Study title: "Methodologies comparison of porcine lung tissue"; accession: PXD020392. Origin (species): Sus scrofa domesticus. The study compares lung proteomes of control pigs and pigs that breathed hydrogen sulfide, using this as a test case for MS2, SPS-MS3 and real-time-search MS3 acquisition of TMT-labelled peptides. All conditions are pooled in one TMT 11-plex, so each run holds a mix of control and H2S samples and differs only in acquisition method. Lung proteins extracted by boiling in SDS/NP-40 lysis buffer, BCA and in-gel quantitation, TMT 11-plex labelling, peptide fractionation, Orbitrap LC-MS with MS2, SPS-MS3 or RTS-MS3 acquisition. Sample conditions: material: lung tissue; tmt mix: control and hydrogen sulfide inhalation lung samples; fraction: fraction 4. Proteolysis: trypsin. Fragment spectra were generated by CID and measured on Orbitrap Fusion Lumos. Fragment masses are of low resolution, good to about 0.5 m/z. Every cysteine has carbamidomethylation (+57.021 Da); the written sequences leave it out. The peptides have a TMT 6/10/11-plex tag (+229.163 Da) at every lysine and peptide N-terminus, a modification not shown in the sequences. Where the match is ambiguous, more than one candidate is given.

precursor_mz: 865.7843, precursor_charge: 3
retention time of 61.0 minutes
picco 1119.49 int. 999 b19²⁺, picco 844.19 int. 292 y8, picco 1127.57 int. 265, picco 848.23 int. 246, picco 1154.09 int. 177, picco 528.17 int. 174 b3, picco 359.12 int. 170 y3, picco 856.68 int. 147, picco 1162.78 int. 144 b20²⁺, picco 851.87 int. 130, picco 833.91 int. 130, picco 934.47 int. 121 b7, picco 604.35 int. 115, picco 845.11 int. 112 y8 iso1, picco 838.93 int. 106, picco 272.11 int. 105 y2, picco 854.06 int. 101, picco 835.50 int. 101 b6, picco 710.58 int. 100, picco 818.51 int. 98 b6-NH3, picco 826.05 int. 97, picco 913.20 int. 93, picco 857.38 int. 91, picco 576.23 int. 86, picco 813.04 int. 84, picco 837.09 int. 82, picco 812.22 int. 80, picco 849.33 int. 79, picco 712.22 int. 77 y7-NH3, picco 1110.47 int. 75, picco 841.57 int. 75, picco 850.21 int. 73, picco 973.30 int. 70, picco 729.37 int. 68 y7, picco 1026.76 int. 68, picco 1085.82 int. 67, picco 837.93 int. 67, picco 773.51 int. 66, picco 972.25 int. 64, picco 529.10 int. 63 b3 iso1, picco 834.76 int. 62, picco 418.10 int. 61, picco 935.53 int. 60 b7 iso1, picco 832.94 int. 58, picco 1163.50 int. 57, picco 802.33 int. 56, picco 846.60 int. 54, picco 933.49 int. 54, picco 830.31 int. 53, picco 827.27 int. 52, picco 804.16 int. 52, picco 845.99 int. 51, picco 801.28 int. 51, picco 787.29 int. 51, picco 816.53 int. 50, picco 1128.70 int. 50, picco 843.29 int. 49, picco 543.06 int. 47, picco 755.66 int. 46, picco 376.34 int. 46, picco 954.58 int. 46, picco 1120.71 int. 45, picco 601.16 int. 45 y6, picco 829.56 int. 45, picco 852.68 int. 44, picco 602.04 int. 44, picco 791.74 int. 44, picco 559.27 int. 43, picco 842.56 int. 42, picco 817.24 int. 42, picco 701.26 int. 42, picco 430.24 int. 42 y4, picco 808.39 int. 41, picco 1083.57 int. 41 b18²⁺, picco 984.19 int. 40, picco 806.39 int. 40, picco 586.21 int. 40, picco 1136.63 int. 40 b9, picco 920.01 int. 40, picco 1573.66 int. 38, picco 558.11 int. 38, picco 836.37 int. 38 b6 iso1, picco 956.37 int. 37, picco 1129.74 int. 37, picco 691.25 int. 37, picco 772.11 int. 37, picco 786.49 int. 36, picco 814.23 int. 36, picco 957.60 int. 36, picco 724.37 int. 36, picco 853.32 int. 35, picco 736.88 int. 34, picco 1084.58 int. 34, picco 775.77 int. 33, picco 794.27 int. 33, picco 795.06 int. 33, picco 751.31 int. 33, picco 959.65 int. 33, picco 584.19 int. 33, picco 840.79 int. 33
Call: GQIPPLVTTDCVIQDQGNASPR
Match probability: 0.99
Mods: only the fixed ones | Molecular formula: C107[13C]4H184N31[15N]O37S | Calculated mass: 2594.3325 Da | Error: -0.6 ppm | Intensity explained: 35% | Bond coverage: 10 of 21 | Residues the ladder does not order: G1-I3, P4-L6, D10-Q14, G17-N18, P21-R22